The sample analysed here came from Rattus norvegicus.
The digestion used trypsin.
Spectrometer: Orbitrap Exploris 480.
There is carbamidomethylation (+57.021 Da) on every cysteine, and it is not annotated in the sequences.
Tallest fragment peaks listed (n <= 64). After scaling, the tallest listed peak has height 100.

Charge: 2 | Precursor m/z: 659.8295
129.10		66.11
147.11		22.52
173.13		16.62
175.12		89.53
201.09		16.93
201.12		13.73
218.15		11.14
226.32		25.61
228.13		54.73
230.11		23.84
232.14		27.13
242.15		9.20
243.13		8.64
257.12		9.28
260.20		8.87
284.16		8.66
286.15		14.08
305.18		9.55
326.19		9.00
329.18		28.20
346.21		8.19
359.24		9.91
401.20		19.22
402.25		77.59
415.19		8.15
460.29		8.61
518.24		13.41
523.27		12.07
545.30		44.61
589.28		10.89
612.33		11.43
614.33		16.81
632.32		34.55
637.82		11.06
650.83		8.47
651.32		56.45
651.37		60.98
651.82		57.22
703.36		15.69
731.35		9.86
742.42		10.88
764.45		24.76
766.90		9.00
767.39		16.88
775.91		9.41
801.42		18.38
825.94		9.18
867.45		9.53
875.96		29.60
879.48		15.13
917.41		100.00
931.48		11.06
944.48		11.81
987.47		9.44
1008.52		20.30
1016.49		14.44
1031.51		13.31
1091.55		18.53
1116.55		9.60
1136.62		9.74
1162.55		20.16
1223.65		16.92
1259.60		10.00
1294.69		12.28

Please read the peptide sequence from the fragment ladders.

Precursor m/z 659.8295 at 2+ works out to 1317.644 Da neutral mass.

Starting from water plus a proton (19.018), the y series reads from the C-terminus:
y1 175.12: +156.10 = R
y3 402.25: +227.13 = a mass that would fit A + R, or L/I + N, or Q + V
y(n) 801.42: +399.17 = a gap (residues unknown)
y(n) 1031.51: +230.09 = a mass that would fit E + T, or M + V
y(n) 1162.55: +131.04 = M
From the final y ion to the whole peptide (MH+): 156.10 = R

b-ion ladder, read starting at the N-terminus, from a single proton (1.007):
b(n) 518.24: +517.23 = a gap (residues unknown)
b(n) 589.28: +71.04 = A
b(n) 731.35: +142.07 = a mass that would fit A + A
b(n) 917.41: +186.06 = a mass that would fit W, or A + D, or E + G
b(n) 1016.49: +99.08 = V
Gap between the last b ion and the whole peptide (MH+, less water): 284.15 = a mass that would fit Q + R

b 1016.49 plus y 175.12 differs from the neutral mass plus two protons by 128.05 = Q

Together the steps give RM[gap 230.09]A[gap 142.07][gap 186.06]VQR, with each open stretch written as its mass.

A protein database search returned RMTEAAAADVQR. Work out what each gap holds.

Gap 230.09 -> TE (230.090)
Gap 142.07 -> AA (142.074)
Gap 186.06 -> AD (186.064)
Its calculated mass is 1317.646 Da, and the precursor gives 1317.644.

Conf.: high
Explained peaks: 175.12 = y1, 402.25 = y3, 801.42 = y8, 1031.51 = y10, 1162.55 = y11, 518.24 = b4, 589.28 = b5, 731.35 = b7, 917.41 = b9, 1016.49 = b10, 286.15 = y2-NH3, 703.36 = a7, 650.83 = precursor-H2O 2+, 651.32 = precursor-NH3 2+, 651.82 = precursor-NH3 2+ 13C
Probable second peptide in the scan: VQTVQQASKEDIPGRGHK, charge 3, m/z 660.02; its peaks: 147.11 = y1, 228.13 = b2, 329.18 = b3, 651.37 = y6, 764.45 = y7, 879.48 = y8, 1008.52 = y9, 1136.62 = y10, 1223.65 = y11, 1294.69 = y12